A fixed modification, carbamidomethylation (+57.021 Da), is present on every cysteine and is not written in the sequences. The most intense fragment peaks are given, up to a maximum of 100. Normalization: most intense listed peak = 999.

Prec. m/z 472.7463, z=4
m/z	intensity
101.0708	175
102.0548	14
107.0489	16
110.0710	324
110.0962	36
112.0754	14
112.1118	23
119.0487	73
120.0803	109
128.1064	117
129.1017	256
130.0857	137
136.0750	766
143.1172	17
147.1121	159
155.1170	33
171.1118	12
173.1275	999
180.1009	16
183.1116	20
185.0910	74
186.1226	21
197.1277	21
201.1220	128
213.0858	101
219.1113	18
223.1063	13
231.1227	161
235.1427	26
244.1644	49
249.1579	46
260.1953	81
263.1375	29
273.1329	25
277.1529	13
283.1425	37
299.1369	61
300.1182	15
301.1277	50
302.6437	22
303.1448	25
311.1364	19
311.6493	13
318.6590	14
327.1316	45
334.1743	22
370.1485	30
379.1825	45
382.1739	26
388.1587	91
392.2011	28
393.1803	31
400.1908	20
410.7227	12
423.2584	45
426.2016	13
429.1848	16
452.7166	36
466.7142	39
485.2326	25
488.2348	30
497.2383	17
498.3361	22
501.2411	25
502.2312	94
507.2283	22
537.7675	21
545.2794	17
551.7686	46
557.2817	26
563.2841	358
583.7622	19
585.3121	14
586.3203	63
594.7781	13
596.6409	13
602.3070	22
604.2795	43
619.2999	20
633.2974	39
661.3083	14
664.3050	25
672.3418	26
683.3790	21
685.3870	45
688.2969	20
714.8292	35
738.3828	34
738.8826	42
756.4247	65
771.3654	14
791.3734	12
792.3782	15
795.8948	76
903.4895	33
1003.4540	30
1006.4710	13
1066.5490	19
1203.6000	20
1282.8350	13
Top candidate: TVPDSGKHYFAVYYIK
Confidence: 0.99
Other possibilities: none in contention
Mods: none
Elemental formula: C91H130N20O24
Bonds covered: 12 of 15
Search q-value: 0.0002
Interpreted peaks: 110.0710: imm H | 120.0803: imm F | 129.1017: y1-H2O | 130.0857: y1-NH3 | 136.0750: imm Y | 143.1172: int. AV-CO | 147.1121: y1 | 171.1118: int. AV | 173.1275: a2 | 183.1116: b2-H2O | 185.0910: int. PD-CO | 186.1226: int. GK | 197.1277: int. VP | 201.1220: b2 | 213.0858: int. PD | 219.1113: int. FA | 235.1427: int. VY-CO | 249.1579: int. YI-CO | 260.1953: y2 | 263.1375: int. VY | 273.1329: int. HY-CO | 277.1529: int. YI | 283.1425: int. YF-CO | 299.1369: int. YY-CO | 300.1182: int. PDS | 301.1277: int. HY | 311.1364: int. YF | 327.1316: int. YY | 334.1743: b7-H2O(2+) | 382.1739: int. YFA | 423.2584: y3 | 426.2016: int. VYY | 485.2326: int. PDSGK | 497.2383: int. AVYY | 563.2841: y14(3+) | 586.3203: y4 | 602.3070: y9(2+) | 685.3870: y5 | 738.3828: y12(2+) | 738.8826: y12(2+) iso1 | 756.4247: y6 | 795.8948: y13(2+) | 903.4895: y7 | 1066.5490: y8

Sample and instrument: The sample derives from Brugia malayi. Experimental condition: material: whole worms; time: adult male; treatment: PNGase F deglycosylation in 18O water; extract: total tryptic peptides (no enrichment). Protein cleavage by trypsin. Instrument: Q Exactive.